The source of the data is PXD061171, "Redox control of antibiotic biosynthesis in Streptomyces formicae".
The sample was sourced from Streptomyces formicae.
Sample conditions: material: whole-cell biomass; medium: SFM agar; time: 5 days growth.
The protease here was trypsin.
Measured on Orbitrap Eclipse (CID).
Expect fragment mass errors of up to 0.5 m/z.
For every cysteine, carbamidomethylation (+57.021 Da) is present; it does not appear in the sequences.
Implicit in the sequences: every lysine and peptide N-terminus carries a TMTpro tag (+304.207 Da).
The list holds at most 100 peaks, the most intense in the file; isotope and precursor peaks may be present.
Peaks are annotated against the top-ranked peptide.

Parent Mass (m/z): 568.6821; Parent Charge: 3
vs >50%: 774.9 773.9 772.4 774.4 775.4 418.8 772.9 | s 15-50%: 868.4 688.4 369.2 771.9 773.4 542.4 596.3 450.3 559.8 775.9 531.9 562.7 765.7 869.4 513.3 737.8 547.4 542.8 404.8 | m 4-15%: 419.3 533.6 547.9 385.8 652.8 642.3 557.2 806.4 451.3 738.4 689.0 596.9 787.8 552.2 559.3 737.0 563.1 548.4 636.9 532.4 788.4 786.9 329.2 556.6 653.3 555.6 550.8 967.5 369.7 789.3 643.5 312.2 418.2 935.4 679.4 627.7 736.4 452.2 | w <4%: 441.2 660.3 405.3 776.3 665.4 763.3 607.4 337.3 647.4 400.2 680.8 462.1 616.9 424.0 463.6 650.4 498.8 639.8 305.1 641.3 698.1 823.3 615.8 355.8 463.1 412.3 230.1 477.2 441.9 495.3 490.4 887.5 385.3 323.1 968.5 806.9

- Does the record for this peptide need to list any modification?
  No reportable modification.

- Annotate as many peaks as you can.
  y3 (329.2), y5 (513.3), y6 (642.3), y8 (868.4), y9 (967.5), b2(2+) (419.3), b4(2+) (531.9), b5(2+) (596.3), b7(2+) (688.4), b9(2+) (765.7), y6+i (643.5), y8+i (869.4), y9+i (968.5)

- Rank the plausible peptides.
  KVPEEIAPGR
Match probability: 99%

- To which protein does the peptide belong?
  FtsK/SpoIIIE family protein, putative EssC component of Type VII secretion system (KY5_4642c, A0A291QD03), residues 1285 to 1294.

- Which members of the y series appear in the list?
  y3, y5, y6, y8 and y9.

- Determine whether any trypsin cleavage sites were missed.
  Yes, 1; the enzyme did not cut after K1.